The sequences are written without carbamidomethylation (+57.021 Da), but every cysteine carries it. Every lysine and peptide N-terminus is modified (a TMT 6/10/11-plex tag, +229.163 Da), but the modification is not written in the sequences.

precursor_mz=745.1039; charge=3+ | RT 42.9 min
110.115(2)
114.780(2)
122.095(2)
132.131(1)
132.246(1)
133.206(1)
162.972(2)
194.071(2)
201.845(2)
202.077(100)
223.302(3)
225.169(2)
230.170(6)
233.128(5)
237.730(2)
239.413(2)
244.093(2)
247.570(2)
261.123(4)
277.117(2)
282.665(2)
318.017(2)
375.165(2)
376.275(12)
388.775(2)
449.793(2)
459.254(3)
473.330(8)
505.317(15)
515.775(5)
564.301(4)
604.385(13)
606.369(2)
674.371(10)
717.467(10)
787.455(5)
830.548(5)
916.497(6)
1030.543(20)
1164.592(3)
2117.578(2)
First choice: MLAELENPYILLVEK
Chance of being right: 99%
Alternative assignments: none close
Theoretical neutral mass: 2232.2845 Da
Precursor mass error: +2.4 ppm
Share of listed intensity explained: 37%
Neutral mass: 2232.290 Da
Matched peaks: 230.17 [tag ion], 375.17 [int(NPY)], 376.28 [y1], 505.32 [y2], 604.39 [y3], 674.37 [b4], 717.47 [y4], 787.46 [b5], 830.55 [y5], 916.50 [b6], 1030.54 [b7]

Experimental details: The sample analysed here came from Chryseobacterium sp. P567. The sample: strain: WX1; material: cells; time: 24 h; medium: doxycycline degradation medium. Protein cleavage by trypsin. Acquired on Orbitrap Exploris 480 with HCD.